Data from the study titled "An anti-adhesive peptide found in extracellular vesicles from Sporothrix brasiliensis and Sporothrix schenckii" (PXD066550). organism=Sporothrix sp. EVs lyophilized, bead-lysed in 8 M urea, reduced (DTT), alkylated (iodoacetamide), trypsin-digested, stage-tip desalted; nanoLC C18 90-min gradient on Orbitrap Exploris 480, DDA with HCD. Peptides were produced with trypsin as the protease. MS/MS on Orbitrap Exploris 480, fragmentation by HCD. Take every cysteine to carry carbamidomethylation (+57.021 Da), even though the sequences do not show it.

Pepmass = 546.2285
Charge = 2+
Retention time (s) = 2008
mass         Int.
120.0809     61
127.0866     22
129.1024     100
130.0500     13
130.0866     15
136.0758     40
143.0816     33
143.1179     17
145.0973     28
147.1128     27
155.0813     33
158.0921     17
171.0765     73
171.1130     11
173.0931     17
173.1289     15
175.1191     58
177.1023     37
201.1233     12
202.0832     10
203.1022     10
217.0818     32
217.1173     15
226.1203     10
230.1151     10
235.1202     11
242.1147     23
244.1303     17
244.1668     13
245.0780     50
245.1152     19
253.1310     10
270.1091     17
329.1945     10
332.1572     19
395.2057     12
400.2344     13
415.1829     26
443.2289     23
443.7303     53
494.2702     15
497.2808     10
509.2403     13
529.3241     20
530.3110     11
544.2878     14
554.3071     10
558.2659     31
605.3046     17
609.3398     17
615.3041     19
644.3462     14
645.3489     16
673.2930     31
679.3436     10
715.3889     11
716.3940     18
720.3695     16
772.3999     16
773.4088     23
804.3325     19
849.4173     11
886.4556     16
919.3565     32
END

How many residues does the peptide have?
9 residues long.

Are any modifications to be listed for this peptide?
No modifications to list.

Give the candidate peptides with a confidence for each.
ATDMDYYGR
Estimated confidence: 99%

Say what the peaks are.
175.1191 y1, 395.2057 y3, 558.2659 y4, 673.2930 y5, 804.3325 y6, 919.3565 y7, 173.0931 b2, 158.0921 y1-NH3, 155.0813 b2-H2O, 270.1091 b3-H2O, 145.0973 a2, 136.0758 immonium Y

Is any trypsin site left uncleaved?
None were missed.

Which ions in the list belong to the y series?
y1, y3, y4, y5, y6 and y7.

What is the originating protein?
1,3-beta-glucan synthase (FKS1, A0ABP0BC61, Sporothrix eucalyptigena), residues 138 to 146 (not unique: other genes encoding it, 1).

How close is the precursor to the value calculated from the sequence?
Referenced to the computed m/z of 546.2268, the error is +3.2 ppm.